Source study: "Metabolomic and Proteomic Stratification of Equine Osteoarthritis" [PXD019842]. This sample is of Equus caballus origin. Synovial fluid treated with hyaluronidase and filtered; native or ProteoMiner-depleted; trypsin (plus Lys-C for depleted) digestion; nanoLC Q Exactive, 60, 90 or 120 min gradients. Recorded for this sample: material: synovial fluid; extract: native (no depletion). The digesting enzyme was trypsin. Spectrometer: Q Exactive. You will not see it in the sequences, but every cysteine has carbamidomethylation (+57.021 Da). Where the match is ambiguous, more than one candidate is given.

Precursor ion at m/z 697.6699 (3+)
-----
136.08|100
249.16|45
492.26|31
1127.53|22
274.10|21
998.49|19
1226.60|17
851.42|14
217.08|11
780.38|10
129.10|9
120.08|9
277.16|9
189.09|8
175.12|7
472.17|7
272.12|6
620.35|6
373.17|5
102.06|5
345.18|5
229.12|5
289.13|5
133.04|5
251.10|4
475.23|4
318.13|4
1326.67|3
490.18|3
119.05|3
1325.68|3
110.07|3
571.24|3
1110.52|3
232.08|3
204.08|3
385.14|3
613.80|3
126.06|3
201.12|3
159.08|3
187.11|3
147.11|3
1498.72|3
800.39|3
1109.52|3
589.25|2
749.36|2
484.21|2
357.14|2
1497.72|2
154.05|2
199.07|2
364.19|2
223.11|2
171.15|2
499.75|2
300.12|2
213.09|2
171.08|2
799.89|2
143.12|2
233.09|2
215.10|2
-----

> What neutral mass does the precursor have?
From (m/z − 1.00728) × 3 we get 2089.988 Da.

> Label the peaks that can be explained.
[(102.06, "Imm-E"), (120.08, "Imm-F"), (133.04, "Imm-C(cam)"), (136.08, "Imm-Y"), (159.08, "TG internal"), (175.12, "y1"), (187.11, "DV-28 internal"), (189.09, "SE-28 internal"), (199.07, "SE-18 internal"), (201.12, "VE-28 internal"), (204.08, "AC-28 internal"), (215.10, "DV internal"), (217.08, "SE internal"), (223.11, "YS-28 internal"), (229.12, "VE internal"), (232.08, "AC internal"), (233.09, "YS-18 internal"), (249.16, "a2"), (251.10, "YS internal"), (272.12, "GDV internal"), (274.10, "TGD internal"), (277.16, "b2"), (289.13, "CK internal"), (300.12, "SET-18 internal"), (318.13, "SET internal"), (364.19, "b3"), (373.17, "TGDV internal"), (475.23, "y4-17"), (492.26, "y4"), (499.75, "y8^2+"), (613.80, "y10^2+"), (620.35, "y5"), (749.36, "y13^2+"), (780.38, "y6"), (799.89, "y14^2+"), (800.39, "y14^2+ isotope"), (851.42, "y7"), (998.49, "y8"), (1109.52, "y9-18"), (1110.52, "y9-18 isotope"), (1127.53, "y9"), (1226.60, "y10"), (1325.68, "y11"), (1326.67, "y11 isotope"), (1497.72, "y13"), (1498.72, "y13 isotope")]

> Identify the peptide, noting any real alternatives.
1. LYSETGDVVEFACKPGYR: almost certain, 99%

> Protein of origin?
Complement factor H (CFH, F7E3H8), residues 1144 to 1161; it is shared, with other genes numbering 2.

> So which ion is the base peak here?
The signal at m/z 136.08 corresponds to Imm-Y, namely the immonium ion of tyrosine.

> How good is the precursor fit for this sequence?
The calculated m/z comes out at 697.6666, for an error of +4.8 ppm.